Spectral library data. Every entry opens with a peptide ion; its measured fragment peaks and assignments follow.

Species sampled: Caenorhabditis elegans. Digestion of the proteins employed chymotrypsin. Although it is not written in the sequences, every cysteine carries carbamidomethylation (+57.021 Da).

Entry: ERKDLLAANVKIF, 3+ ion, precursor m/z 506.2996
129.102 / 61
143.082 / 4
157.133 / 4
166.086 / 24 y1
185.129 / 8
186.087 / 15
197.165 / 5
199.180 / 5
214.119 / 7
228.134 / 20
228.171 / 13
242.187 / 4
243.134 / 5
257.125 / 25 int(AAN)
269.125 / 4 b2-NH3
279.171 / 14 y2
285.156 / 11 int(ANV)
290.167 / 5
298.680 / 6
299.706 / 5
313.224 / 7
328.199 / 14
341.255 / 4 int(VKI)
342.214 / 5 int(NVK)
356.193 / 17 int(AANV)
377.235 / 7
396.227 / 4
404.739 / 5 b7-H2O++
407.266 / 16 y3
455.298 / 12 int(NVKI)
508.325 / 6
511.263 / 19 b4-H2O
526.336 / 20
529.274 / 54 b4
579.361 / 7
597.337 / 12
597.373 / 22
600.311 / 14
614.363 / 26 a5
620.376 / 6 y5
624.348 / 15 b5-H2O
642.358 / 41 b5
649.368 / 6
667.389 / 8
685.401 / 18
691.415 / 7 y6
709.437 / 35
713.396 / 19
727.447 / 100 a6
737.432 / 6 b6-H2O
755.442 / 12 b6
762.452 / 7 y7
780.475 / 9
784.432 / 5
798.485 / 36 a7
825.495 / 4
826.479 / 10 b7
869.521 / 12 a8
897.520 / 7 b8
994.538 / 6 b9-NH3
1011.560 / 18 b9
1065.608 / 5
1082.634 / 17 a10
1110.628 / 12 b10
Est. probability: 99%

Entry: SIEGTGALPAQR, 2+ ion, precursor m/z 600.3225
110.072 / 16
120.081 / 7
129.102 / 95
130.050 / 6
136.076 / 8
145.097 / 5
147.076 / 9
159.092 / 5
166.087 / 6
173.129 / 100 a2
175.119 / 8 y1
182.082 / 7
187.072 / 6 int(EG)
187.108 / 6
197.129 / 6
200.140 / 26
201.087 / 23
201.124 / 72 b2
222.116 / 7
226.119 / 7
226.155 / 6
230.114 / 10 int(TGA)
240.135 / 6
242.150 / 13 int(GAL)
246.145 / 8
254.151 / 8
260.161 / 8
270.109 / 6
271.177 / 10
272.124 / 11
297.157 / 6 int(PAQ)
297.192 / 6
301.114 / 5
312.156 / 14 b3-H2O
314.172 / 10
323.136 / 9
325.188 / 10
327.131 / 6
330.167 / 45 b3
341.146 / 19
343.199 / 6 int(TGAL)
355.161 / 6
356.183 / 16
359.158 / 8
383.193 / 25
401.205 / 55 int(IEGT)
409.209 / 7
413.205 / 5
426.236 / 11
444.246 / 10
454.236 / 25
471.269 / 43 y4
472.241 / 22
544.293 / 6
582.342 / 10
584.355 / 13 y5
655.392 / 11 y6
712.413 / 28 y7
813.462 / 15 y8
852.470 / 7 y9-H2O
870.482 / 38 y9
978.543 / 11
981.514 / 11 y10-H2O
999.525 / 40 y10
Est. probability: 99%